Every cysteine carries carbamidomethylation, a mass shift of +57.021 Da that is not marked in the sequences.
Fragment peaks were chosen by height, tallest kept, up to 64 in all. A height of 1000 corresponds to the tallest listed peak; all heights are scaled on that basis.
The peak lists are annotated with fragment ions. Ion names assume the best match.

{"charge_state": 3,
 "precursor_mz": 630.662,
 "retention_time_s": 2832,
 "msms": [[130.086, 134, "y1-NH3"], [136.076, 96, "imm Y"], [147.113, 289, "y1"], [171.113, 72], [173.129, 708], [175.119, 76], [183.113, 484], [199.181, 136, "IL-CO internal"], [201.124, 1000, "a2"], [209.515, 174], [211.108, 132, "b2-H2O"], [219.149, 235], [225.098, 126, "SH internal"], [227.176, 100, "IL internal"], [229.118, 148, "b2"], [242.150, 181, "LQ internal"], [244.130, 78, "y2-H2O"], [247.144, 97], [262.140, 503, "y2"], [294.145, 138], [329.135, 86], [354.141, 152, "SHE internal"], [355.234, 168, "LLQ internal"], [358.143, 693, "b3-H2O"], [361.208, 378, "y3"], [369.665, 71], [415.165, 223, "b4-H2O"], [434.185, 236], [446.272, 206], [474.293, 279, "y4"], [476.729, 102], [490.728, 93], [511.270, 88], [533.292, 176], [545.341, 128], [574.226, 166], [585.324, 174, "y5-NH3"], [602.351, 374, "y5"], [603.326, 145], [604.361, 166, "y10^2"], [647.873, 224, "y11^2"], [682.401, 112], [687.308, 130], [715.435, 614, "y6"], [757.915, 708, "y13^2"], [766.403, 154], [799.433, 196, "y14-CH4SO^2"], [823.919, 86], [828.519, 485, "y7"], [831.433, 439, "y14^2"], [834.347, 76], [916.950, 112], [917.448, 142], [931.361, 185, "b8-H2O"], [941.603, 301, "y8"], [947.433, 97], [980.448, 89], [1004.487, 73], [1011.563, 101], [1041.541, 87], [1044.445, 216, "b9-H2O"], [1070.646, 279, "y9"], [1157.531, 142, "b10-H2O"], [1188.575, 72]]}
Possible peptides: {"EVM(ox)GYSHEILLQIVDK": "confident, 99%"}
Chemical formula: C84H136N20O27S
Matched intensity: 66%
Backbone bonds with an ion: 13 of 15
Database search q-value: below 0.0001
Source protein: ABC-type transporter, periplasmic component: PAAT family (H16_A0771, Q0KDK3)
Position in protein: 62-77
Species: Cupriavidus necator
Precursor neutral mass: 1888.964 Da
Residues the ladder does not order: E1-V2, G4-Y5

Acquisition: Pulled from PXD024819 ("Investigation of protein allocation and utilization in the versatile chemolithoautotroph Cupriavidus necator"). The biological source of the sample is Cupriavidus necator H16. Recorded for this sample: strain: H16 (DSM 428); genome: GCA_000009285.2; material: whole cells; setting: chemostat steady state; medium: minimal medium, ammonium limitation (fructose carbon source); dilution rate: 0.25 per hour. Protease used: trypsin. Fragmentation by HCD; spectra measured on Q Exactive HF.